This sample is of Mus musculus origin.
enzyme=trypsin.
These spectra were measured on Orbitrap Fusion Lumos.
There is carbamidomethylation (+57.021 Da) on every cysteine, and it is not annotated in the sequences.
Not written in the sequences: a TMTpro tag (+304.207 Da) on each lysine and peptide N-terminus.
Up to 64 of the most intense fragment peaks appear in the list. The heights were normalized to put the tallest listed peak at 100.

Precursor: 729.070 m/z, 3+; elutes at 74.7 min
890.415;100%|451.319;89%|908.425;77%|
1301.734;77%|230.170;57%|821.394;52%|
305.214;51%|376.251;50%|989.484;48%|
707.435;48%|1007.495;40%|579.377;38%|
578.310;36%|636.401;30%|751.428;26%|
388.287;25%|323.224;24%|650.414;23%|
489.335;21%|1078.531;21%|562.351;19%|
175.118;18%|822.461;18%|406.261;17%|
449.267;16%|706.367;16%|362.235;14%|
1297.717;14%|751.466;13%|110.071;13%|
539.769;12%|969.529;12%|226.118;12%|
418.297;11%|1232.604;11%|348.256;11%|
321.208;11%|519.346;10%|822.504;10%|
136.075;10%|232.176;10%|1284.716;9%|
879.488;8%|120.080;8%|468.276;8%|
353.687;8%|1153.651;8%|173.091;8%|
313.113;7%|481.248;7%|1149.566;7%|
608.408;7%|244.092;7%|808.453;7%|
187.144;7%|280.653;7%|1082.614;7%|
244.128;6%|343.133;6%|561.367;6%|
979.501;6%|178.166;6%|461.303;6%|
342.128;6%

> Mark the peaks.
y1+ +K = 451.319, y2+ +Q = 579.377, y3+ +A = 650.414, y4+ +T = 751.466, y5+ +A = 822.504, b1+ +G = 362.235, b2+ +S = 449.267, b3+ +E = 578.310, b4+ +Q = 706.367, b5+ +D = 821.394, b6+ +S = 908.425, b7+ +V = 1007.495, b8+ +A = 1078.531, b9+ +A = 1149.566, y2-H2O+ = 561.367, y2-NH3+ = 562.351, b6-H2O+ = 890.415, b7-H2O+ = 989.484, b10-H2O+ = 1232.604, a7+ = 979.501, internal-AT = 173.091, internal-AAT-H2O = 226.118, internal-QD = 244.092, internal-AAT = 244.128, cleaved tag = 305.214

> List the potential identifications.
GSEQDSVAATLATAQK
Assignment confidence: 99%

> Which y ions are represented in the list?
y1, y2, y3, y4 and y5.

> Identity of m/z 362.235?
m/z 362.235 is labelled b1+, which refers to the first residue (G), charge 1+.